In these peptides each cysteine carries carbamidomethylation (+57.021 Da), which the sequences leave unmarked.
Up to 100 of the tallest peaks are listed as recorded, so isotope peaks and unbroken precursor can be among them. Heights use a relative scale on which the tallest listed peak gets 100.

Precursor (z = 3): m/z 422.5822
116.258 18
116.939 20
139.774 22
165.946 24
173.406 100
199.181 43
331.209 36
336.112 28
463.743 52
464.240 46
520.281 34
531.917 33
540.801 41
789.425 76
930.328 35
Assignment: LLIHQSSGVGVR
P(correct): 90%
Also possible: none
Bonds covered: 4 of 11
Source protein: Hydrolase (FEAC_13020, A0A0D8FV39)
Residues: 16-27
Taxon: Ferrimicrobium acidiphilum
Observed mass: 1264.725 Da
Assigned peaks:
199.181  a2
331.209  y3
463.743  y9 2+
464.240  y9 2+ isotope
520.281  y10 2+
789.425  y8

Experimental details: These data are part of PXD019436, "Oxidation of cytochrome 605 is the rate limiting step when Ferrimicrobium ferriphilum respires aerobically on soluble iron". This one is from Ferrimicrobium acidiphilum DSM 19497. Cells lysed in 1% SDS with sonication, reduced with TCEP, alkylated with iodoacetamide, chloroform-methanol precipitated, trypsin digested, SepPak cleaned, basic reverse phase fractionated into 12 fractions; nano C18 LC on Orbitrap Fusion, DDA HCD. Conditions of this sample: strain: DSM 19497; material: cells. Digestion protease: trypsin. Instrument used: Orbitrap Fusion. Fragmentation used: HCD.